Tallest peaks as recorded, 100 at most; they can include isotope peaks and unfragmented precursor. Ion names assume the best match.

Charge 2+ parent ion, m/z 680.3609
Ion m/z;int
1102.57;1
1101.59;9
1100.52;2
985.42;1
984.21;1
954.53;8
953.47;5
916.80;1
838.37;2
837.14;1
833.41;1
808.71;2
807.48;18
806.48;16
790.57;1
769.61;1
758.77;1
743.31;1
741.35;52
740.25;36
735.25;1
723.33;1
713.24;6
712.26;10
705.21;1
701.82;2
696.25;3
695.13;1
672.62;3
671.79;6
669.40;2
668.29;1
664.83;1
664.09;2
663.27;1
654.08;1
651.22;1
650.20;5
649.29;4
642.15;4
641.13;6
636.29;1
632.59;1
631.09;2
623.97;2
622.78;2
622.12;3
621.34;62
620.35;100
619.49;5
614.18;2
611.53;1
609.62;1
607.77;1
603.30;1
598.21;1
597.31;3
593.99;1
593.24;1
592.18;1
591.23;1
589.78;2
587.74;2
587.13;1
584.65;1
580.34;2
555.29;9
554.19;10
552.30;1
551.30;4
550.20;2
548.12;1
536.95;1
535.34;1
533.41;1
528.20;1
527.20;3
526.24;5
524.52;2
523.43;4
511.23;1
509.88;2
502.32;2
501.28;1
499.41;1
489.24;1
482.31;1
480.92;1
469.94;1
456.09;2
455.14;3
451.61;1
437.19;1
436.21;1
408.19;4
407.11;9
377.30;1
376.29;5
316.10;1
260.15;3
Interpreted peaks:
m/z 376.29: y1
m/z 523.43: y2
m/z 620.35: y3
m/z 806.48: y4
m/z 953.47: y5
m/z 1100.52: y6
m/z 260.15: b2
m/z 407.11: b3
m/z 554.19: b4
m/z 740.25: b5
m/z 526.24: a4
m/z 712.26: a5
m/z 377.30: y1 isotope
m/z 524.52: y2 isotope
Top candidate: VC[Carbamidomethyl]FFWPFK[TMT6plex]
Posterior probability: 99%
Modified residues: carbamidomethylation on C2 and a TMT 6/10/11-plex tag on K8; Chemical formula: C67[13C]4H95N12[15N]O12S; Calculated mass: 1358.7048 Da; Error: +1.8 ppm; Share of listed intensity explained: 41%; Protein match: Membrane protein (PAPYR_5999, A0ABQ8ULF5); Residues whose order the peaks leave open: V1-C2

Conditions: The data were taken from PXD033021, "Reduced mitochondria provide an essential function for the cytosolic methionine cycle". In terms of species, the sample is from Paratrimastix pyriformis. Sample conditions: material: cells; tmt channels: differential centrifugation subcellular fractions (LOPIT). Proteins were subjected to digestion with trypsin. Spectra from Orbitrap Fusion, fragmentation method CID. Fragment tolerance: 0.5 m/z.